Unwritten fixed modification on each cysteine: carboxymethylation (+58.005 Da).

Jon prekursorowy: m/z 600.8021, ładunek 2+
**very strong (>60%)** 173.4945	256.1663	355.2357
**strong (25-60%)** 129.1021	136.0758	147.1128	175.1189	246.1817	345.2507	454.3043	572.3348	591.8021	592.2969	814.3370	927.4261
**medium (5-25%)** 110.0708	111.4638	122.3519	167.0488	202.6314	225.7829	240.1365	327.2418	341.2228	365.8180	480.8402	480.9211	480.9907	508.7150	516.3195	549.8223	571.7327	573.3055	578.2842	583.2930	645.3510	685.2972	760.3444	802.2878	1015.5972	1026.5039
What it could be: unassigned

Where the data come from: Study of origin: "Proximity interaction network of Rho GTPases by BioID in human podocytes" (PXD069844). This sample is of Homo sapiens origin. Experimental condition: material: immortalized podocytes, streptavidin pulldown; treatment: BioID bait Cdc42; genotype: wild type. Digestion of the proteins employed trypsin. Instrument | Orbitrap Fusion.